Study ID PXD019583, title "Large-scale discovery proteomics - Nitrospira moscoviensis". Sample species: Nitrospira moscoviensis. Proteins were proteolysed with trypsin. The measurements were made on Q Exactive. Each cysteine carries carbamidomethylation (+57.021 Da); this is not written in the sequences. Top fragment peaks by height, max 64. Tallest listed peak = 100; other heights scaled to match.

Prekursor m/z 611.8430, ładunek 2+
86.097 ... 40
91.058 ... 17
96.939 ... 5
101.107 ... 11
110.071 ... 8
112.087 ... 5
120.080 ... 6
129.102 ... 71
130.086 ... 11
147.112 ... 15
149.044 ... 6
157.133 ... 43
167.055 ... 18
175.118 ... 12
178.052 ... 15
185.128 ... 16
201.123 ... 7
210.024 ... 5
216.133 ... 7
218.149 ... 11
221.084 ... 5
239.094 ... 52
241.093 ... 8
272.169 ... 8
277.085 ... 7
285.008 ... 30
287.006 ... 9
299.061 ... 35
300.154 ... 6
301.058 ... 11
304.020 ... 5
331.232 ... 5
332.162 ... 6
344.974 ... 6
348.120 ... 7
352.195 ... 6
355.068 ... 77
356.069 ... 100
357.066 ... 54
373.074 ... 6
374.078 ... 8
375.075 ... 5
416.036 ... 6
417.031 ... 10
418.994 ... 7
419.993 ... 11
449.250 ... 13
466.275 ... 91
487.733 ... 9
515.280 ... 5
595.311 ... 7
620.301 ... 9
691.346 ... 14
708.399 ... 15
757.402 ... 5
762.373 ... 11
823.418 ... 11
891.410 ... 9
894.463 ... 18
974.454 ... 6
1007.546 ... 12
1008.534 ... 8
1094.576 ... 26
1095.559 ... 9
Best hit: KSLADLEPPPR [99%]
Cleavages seen: 9 of 10
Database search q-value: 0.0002
Annotated peaks: {"86.097": "imm. L/I", "101.107": "a1+", "112.087": "imm. R-NH3", "175.118": "y1+", "216.133": "b2+", "272.169": "y2+", "300.154": "internal LAD", "352.195": "y3-NH3+", "449.250": "y4-NH3+", "466.275": "y4+", "515.280": "b5+", "595.311": "y5+", "708.399": "y6+", "757.402": "b7+", "823.418": "y7+", "894.463": "y8+", "1007.546": "y9+", "1094.576": "y10+"}
Probable second peptide in the scan: AIM(ox)EAACELAK (2+, m/z 611.79): y1+ 147.112, b2+ 185.128, y2+ 218.149, y3+ 331.232, b3+ 332.162, y5+ 620.301, y7+ 762.373